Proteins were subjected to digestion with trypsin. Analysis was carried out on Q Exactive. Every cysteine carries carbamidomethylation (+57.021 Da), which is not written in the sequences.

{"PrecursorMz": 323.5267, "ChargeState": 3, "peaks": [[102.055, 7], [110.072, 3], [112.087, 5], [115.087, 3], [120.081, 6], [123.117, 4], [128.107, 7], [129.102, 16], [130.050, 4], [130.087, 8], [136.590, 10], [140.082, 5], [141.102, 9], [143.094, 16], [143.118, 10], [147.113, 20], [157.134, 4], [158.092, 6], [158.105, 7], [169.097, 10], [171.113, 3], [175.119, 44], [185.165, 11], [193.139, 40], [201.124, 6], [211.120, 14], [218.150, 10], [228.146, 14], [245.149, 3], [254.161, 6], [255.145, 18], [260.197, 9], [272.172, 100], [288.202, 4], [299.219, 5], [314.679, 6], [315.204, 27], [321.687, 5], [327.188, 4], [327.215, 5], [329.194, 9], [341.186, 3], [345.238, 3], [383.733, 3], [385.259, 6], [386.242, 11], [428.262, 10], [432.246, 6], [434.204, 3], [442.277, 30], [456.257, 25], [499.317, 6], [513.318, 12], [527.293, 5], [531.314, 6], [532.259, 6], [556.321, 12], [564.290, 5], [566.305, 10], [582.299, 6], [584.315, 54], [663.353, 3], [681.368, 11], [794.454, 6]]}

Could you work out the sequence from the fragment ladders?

With m/z 323.5267 and charge 3+, the precursor has a neutral mass of 967.558 Da.

y ions, from the C-terminus, starting at water plus a proton (19.018):
y1 175.119: +156.101 = R
y2 272.172: +97.053 = P
y3 385.259: +113.087 = L/I
y4 442.277: +57.018 = G
y5 513.318: +71.041 = A
Last y -> MH+ (whole peptide): 455.25 = an unresolved gap

b ladder from the N-terminus, baseline proton = 1.007:
b2 228.146: +227.139 = a gap consistent with A + R, or L/I + N, or Q + V
b3 327.215: +99.069 = V
b4 456.257: +129.042 = E
b5 527.293: +71.036 = A
b6 584.315: +57.022 = G
b8 794.454: +210.139 = a gap consistent with L/I + P
From: last b ion; to: whole peptide (MH+ - H2O); difference: 156.10 = R

These singly charged ions give only part of the sequence: <gap 227.139>VEAGLPR. Mass does not tell L from I, so L stands for either.

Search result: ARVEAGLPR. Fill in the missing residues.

227.139 = AR (calculated 227.138)
Its calculated mass is 967.556 Da, and the precursor gives 967.558.

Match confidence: firm, 99%
What each peak is: 175.119 is y1 | 272.172 is y2 | 136.590 is y2^2+ | 385.259 is y3 | 442.277 is y4 | 513.318 is y5 | 321.687 is y6^2+ | 228.146 is b2 | 327.215 is b3 | 456.257 is b4 | 527.293 is b5 | 584.315 is b6 | 794.454 is b8 | 158.092 is y1-NH3 | 254.161 is y2-H2O | 255.145 is y2-NH3 | 211.120 is b2-NH3 | 566.305 is b6-H2O | 299.219 is a3 | 428.262 is a4 | 556.321 is a6 | 143.118 is int(GL-CO) | 171.113 is int(GL) | 102.055 is Imm-E | 112.087 is Imm-R-NH3